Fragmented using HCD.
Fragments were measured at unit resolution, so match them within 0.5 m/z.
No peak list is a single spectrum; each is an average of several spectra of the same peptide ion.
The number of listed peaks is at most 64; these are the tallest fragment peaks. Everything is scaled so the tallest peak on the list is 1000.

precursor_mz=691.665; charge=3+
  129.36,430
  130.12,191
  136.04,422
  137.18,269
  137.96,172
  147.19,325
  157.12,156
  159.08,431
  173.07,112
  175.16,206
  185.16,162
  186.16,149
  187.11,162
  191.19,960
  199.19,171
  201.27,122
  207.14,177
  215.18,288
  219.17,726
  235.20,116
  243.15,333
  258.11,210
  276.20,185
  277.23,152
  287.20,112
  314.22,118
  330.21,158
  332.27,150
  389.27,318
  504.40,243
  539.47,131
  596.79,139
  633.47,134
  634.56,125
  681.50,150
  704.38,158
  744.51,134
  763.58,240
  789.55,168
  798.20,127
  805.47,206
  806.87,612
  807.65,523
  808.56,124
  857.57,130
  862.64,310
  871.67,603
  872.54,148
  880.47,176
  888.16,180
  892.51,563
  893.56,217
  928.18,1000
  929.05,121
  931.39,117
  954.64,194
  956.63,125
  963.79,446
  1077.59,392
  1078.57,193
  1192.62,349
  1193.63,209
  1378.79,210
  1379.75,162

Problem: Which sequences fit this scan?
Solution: FALESFWDGKSTAEDLEK (99%)

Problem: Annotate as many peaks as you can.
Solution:
928.18 y16++
191.19 a2+
219.17 b2+
806.87 y14++
871.67 y15++
892.51 y8+
963.79 y17++
159.08 imm. W
1077.59 y10+
1192.62 y11+
147.19 y1+
389.27 y3+
862.64 y15-H2O++
504.40 y4+
763.58 y13++
893.56 y8+ M+1
258.11 y2-H2O+
1378.79 y12+
1193.63 y11+ M+1
805.47 y7+
954.64 y17-H2O++
1078.57 y10+ M+1
276.20 y2+
1379.75 y12+ M+1
704.38 y6+
332.27 b3+
596.79 y11++
633.47 y5+
539.47 y10++
314.22 b3-H2O+

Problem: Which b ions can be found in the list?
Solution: b2 and b3.

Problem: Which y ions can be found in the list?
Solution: y1, y2, y3, y4, y5, y6, y7, y8, y10, y11, y12, y13, y14, y15, y16 and y17.

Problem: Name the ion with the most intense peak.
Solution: The identity of the m/z 928.18 peak is y16++: the last 16 residues (LESFWDGKSTAEDLEK), charge 2+.